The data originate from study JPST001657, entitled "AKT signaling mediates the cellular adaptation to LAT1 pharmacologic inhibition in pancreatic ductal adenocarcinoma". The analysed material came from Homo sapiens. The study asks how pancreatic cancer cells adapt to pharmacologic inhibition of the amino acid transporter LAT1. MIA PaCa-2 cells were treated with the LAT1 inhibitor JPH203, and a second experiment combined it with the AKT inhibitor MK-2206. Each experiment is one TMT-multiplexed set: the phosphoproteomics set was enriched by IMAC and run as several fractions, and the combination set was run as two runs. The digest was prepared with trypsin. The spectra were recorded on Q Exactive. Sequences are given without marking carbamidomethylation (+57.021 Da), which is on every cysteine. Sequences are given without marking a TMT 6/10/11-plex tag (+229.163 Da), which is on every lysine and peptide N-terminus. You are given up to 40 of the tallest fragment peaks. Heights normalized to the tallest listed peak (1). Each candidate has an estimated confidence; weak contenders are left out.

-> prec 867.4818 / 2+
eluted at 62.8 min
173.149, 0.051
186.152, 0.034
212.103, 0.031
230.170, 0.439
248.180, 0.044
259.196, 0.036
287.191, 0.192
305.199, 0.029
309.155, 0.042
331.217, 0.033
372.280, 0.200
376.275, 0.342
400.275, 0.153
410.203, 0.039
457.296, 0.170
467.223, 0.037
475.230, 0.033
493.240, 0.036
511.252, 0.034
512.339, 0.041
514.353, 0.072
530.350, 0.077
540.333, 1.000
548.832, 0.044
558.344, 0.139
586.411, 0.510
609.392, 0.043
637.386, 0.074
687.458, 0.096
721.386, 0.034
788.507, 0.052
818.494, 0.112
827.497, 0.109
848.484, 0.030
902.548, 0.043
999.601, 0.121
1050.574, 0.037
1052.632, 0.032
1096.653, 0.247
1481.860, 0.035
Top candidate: GIGT[+79.9663]PPNTTPIK
Confidence in the match: 0.99
Modifications: phosphorylation on T4; Chemical formula: C69[13C]8H131N16[15N]2O24P; Calculated mass: 1732.9530 Da; Explained intensity: 82%; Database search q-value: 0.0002; Organism: Homo sapiens; Neutral mass: 1732.949 Da
Fragment matches:
- y1, 376.275
- y3, 586.411
- y4, 687.458
- y5, 788.507
- y6, 902.548
- y7, 999.601
- y8, 1096.653
- y8^2, 548.832
- b1, 287.191
- b2, 400.275
- b3, 457.296
- b4-H3PO4, 540.333
- b5-H3PO4, 637.386
- b7-H3PO4, 848.484
- b9-H3PO4, 1050.574
- a1, 259.196
- a2, 372.280
- precursor-H3PO4^2, 818.494
- int(PN), 212.103
- int(PPN), 309.155
- int(PPNT), 410.203
- int(PPNTT), 511.252
- whole tag, 230.170